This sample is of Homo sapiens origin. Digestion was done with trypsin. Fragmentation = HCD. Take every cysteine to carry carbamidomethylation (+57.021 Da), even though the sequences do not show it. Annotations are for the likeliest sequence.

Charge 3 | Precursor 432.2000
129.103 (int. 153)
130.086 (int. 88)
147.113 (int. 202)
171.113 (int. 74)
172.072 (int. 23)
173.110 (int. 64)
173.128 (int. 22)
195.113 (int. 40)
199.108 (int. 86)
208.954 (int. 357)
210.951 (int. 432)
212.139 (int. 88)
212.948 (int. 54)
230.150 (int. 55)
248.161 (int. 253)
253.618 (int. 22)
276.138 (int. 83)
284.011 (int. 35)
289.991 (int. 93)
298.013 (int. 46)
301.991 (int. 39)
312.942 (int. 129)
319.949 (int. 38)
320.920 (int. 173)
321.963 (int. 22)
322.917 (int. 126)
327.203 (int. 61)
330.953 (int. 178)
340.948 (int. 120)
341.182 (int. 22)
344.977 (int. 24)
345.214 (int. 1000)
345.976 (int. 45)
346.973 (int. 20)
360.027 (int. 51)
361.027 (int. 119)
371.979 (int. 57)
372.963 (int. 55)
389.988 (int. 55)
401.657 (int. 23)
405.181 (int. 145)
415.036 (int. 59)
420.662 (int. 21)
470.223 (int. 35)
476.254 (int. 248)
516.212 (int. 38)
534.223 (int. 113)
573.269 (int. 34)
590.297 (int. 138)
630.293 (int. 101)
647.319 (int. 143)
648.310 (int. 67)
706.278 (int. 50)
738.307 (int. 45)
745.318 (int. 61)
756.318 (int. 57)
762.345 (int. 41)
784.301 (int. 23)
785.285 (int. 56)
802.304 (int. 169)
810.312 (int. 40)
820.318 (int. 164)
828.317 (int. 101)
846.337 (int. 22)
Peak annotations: 147.113 is y1, 248.161 is y2, 345.214 is y3, 173.110 is y3^2, 476.254 is y4, 590.297 is y5, 647.319 is y6, 276.138 is b2, 405.181 is b3, 534.223 is b4, 129.103 is y1-H2O, 130.086 is y1-NH3, 230.150 is y2-H2O, 327.203 is y3-H2O, 573.269 is y5-NH3, 630.293 is y6-NH3, 212.139 is b2-CH4SO, 341.182 is b3-CH4SO, 470.223 is b4-CH4SO, 516.212 is b4-H2O, 802.304 is b7-NH3, 401.657 is b7-NH3^2, 171.113 is PT-CO internal, 172.072 is NG internal, 199.108 is PT internal
Matches:
  KM[+15.9949]EENGNMPTK | 90%
PTMs: oxidation on M2; Molecular formula: C51H87N15O20S2; Mass error: +6.8 ppm; Explained intensity: 52%; Source protein: EP300-interacting inhibitor of differentiation 3 (EID3, Q8N140); Stretches of unproven order: K1-M2